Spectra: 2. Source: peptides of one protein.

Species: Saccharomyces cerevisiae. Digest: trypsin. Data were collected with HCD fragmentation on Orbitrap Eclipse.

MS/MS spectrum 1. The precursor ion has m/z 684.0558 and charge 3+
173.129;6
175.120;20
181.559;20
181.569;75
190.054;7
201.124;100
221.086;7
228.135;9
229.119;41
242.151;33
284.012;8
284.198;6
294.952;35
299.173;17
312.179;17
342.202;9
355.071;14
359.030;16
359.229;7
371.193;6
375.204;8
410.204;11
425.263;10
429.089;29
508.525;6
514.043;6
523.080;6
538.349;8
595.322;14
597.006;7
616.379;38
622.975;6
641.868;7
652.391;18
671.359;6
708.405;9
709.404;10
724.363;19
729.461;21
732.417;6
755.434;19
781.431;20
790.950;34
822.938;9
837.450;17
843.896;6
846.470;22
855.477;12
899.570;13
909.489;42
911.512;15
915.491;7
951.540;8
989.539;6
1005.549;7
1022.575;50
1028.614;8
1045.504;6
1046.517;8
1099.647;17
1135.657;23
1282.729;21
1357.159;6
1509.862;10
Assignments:
* 175.120 = y1
* 312.179 = y2
* 425.263 = y3
* 538.349 = y4
* 652.391 = y5
* 781.431 = y6
* 909.489 = y7
* 1022.575 = y8
* 1135.657 = y9
* 1282.729 = y10
* 641.868 = y10++
* 1509.862 = y12
* 755.434 = y12++
* 790.950 = y13++
* 911.512 = y15++
* 229.119 = b2
* 342.202 = b3
* 915.491 = b8
* 1005.549 = y8-NH3
* 846.470 = y14-NH3++
* 201.124 = a2
* 228.135 = GK[Acetyl] internal
* 242.151 = LQ internal
* 299.173 = AGK[Acetyl] internal
* 371.193 = LQE internal
* 375.204 = GK[Acetyl]F internal
Suggested sequence: DILQAGK[Acetyl]FLLQENLLHR
Certainty: very strong

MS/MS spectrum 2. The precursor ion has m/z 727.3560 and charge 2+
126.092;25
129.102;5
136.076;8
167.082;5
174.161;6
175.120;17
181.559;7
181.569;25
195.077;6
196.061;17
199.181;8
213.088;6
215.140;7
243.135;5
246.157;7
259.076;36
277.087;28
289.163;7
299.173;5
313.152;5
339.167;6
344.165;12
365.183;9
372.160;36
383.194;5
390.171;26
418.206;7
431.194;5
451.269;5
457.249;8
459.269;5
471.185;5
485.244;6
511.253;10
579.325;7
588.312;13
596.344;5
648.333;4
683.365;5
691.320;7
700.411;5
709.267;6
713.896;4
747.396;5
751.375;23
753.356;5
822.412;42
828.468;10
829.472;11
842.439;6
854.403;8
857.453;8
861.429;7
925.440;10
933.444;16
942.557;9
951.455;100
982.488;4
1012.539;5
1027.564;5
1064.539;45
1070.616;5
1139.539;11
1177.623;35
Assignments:
* 175.120 = y1
* 289.163 = y2
* 418.206 = y3
* 588.312 = y4
* 751.375 = y5
* 822.412 = y6
* 951.455 = y7
* 1064.539 = y8
* 1177.623 = y9
* 277.087 = b2
* 390.171 = b3
* 933.444 = y7-H2O
* 213.088 = b2-CH4SO
* 259.076 = b2-H2O
* 372.160 = b3-H2O
* 485.244 = b4-H2O
* 215.140 = IE-CO internal
* 243.135 = IE internal
* 126.092 = imm(K(ac)-NH3)
* 136.076 = imm(Y)
Suggested sequence: EM[Oxidation]LIEAYK[Acetyl]ENR
Certainty: very strong

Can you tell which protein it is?
General negative regulator of transcription subunit 1 (CDC39, P25655).